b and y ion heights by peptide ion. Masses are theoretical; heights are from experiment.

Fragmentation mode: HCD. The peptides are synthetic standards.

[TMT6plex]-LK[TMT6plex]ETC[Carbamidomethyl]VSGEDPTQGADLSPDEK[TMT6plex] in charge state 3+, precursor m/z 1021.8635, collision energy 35
343.2543(7) [b1]
350.7597(3) [b2^2]
359.2027(6) [y4^2]
376.2757(30) [y1]
402.7187(2) [y5^2]
415.2810(11) [b3^2]
465.8049(5) [b4^2]
505.3183(57) [y2]
545.8202(26) [b5^2]
595.3544(16) [b6^2]
620.3453(11) [y3]
638.8704(17) [b7^2]
667.3812(9) [b8^2]
700.5121(10) [b2]
717.3980(97) [y4]
731.9024(18) [b9^2]
789.4159(100) [b10^2]
804.4301(46) [y5]
829.5547(11) [b3]
837.9423(6) [b11^2]
888.4661(7) [b12^2]
917.5141(26) [y6]
952.4954(4) [b13^2]
981.0062(4) [b14^2]
1016.5247(2) [b15^2]
1032.5410(21) [y7]
1074.0382(3) [b16^2]
1090.6331(14) [b5]
1103.5781(10) [y8]
1160.5996(26) [y9]
1189.7015(10) [b6]
1276.7335(9) [b7]
1288.6582(3) [y10]
1333.7550(5) [b8]
1389.7059(4) [y11]
1462.7976(13) [b9]
1486.7587(9) [y12]
1577.8246(35) [b10]
1601.7856(2) [y13]

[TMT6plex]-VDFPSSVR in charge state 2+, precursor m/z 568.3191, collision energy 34
175.1190(48) [y1]
274.1874(4) [y2]
329.2386(13) [b1]
361.2194(1) [y3]
444.2656(79) [b2]
545.3042(15) [y5]
591.3340(34) [b3]
688.3867(1) [b4]
692.3726(100) [y6]
775.4188(13) [b5]
807.3995(23) [y7]
862.4508(32) [b6]
961.5192(13) [b7]

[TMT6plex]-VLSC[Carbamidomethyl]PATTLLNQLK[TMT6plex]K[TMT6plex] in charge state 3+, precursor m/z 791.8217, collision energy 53
329.2386(100) [b1]
376.2757(25) [y1]
442.3227(45) [b2]
529.3547(33) [b3]
689.3854(35) [b4]
733.5336(5) [y2]
786.4381(2) [b5]
846.6177(2) [y3]
857.4752(5) [b6]
958.5229(2) [b7]
1088.7192(1) [y5]

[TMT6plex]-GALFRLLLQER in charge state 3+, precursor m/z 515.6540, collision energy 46
120.0811(74) [Imm-F]
175.1190(100) [y1]
287.1917(19) [b1]
304.1616(10) [y2]
358.2288(81) [b2]
387.7448(41) [b5^2]
432.2201(19) [y3]
444.2869(12) [b6^2]
464.2903(2) [y7^2]
471.3128(86) [b3]
500.8289(23) [b7^2]
545.3042(38) [y4]
557.3709(9) [b8^2]
594.3666(2) [y9^2]
618.3813(22) [b4]
621.4002(4) [b9^2]
629.8851(2) [y10^2]
658.3882(37) [y5]
685.9215(3) [b10^2]
771.4723(32) [y6]
774.4824(2) [b5]
887.5665(1) [b6]
1000.6505(1) [b7]
1187.7260(4) [y9]

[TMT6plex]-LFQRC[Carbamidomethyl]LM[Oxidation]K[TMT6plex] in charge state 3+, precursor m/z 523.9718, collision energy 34
343.2543(26) [b1]
376.2757(33) [y1]
387.7448(25) [b4^2]
467.7602(9) [b5^2]
476.7671(1) [y5^2]
490.3227(35) [b2]
523.3112(14) [y2]
524.3022(100) [b6^2]
540.7964(1) [y6^2]
597.8199(3) [b7^2]
614.3306(4) [y7^2]
618.3813(20) [b3]
636.3952(7) [y3]
774.4824(2) [b4]
796.4258(3) [y4]
1047.5970(2) [b6]

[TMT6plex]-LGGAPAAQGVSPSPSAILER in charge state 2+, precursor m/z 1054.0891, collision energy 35
175.1190(32) [y1]
304.1616(5) [y2]
343.2543(36) [b1]
400.2757(17) [b2]
417.2456(7) [y3]
457.2972(45) [b3]
528.3343(86) [b4]
530.3297(6) [y4]
601.3668(4) [y5]
625.3871(6) [b5]
688.3988(2) [y6]
696.4242(26) [b6]
767.4613(24) [b7]
785.4516(19) [y7]
790.4255(3) [y16^2]
872.4836(5) [y8]
895.5199(25) [b8]
952.5413(25) [b9]
969.5364(41) [y9]
1051.6097(29) [b10]
1056.5684(41) [y10]
1138.6418(32) [b11]
1155.6368(8) [y11]
1212.6583(41) [y12]
1322.7266(14) [b13]
1340.7168(20) [y13]
1411.7540(20) [y14]
1482.7911(9) [y15]
1506.8114(2) [b15]
1577.8485(4) [b16]
1579.8439(100) [y16]
1650.8810(9) [y17]
1690.9325(4) [b17]
1707.9025(11) [y18]
1764.9238(38) [y19]
1804.0166(2) [b18]
1933.0592(8) [b19]

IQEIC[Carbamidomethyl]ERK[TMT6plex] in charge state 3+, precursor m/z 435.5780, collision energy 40
242.1499(15) [b2]
266.6920(35) [y2^2]
331.2133(22) [y3^2]
371.1925(13) [b3]
376.2757(100) [y1]
411.2287(48) [y4^2]
467.7707(64) [y5^2]
532.2920(70) [y6^2]
596.3213(48) [y7^2]
821.4501(8) [y4]

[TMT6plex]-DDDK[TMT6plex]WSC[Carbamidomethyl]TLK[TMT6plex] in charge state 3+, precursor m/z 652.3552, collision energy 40
345.1971(28) [b1]
376.2757(73) [y1]
460.2241(49) [b2]
466.7581(15) [b4^2]
489.3598(29) [y2]
559.7978(9) [b5^2]
575.2510(100) [b3]
590.4075(26) [y3]
603.3138(12) [b6^2]
683.3291(16) [b7^2]
690.9073(41) [y7^2]
733.8530(14) [b8^2]
748.4208(18) [y8^2]
750.4381(27) [y4]
790.3950(6) [b9^2]
805.9343(10) [y9^2]
837.4702(50) [y5]
932.5089(8) [b4]
1023.5494(24) [y6]
1118.5883(5) [b5]

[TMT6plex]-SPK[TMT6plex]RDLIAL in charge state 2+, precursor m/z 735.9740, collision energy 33
203.1390(2) [y2]
317.2022(22) [b1]
464.3106(11) [b4^2]
521.8241(100) [b5^2]
577.8766(14) [y8^2]
578.3661(25) [b6^2]
634.9082(43) [b7^2]
670.4268(39) [b8^2]
700.4352(4) [y6]
771.5129(2) [b3]
1154.7458(12) [y8]

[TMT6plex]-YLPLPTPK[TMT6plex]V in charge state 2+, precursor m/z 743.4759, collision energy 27
385.7523(2) [y5^2]
393.2336(36) [b1]
490.8207(2) [y7^2]
506.3176(100) [b2]
547.3627(7) [y8^2]
572.3969(24) [y3]
603.3704(3) [b3]
673.4446(2) [y4]
684.9364(14) [b8^2]
716.4544(29) [b4]
770.4974(42) [y5]
883.5814(3) [y6]
914.5549(8) [b6]
980.6342(70) [y7]
1093.7183(11) [y8]

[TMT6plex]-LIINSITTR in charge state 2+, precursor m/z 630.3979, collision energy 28
175.1190(70) [y1]
276.1666(12) [y2]
343.2543(100) [b1]
377.2143(10) [y3]
456.3383(58) [b2]
569.4224(26) [b3]
577.3304(5) [y5]
683.4653(12) [b4]
691.3734(15) [y6]
770.4974(17) [b5]
804.4574(26) [y7]
883.5814(13) [b6]
917.5414(25) [y8]
984.6291(7) [b7]
1085.6768(7) [b8]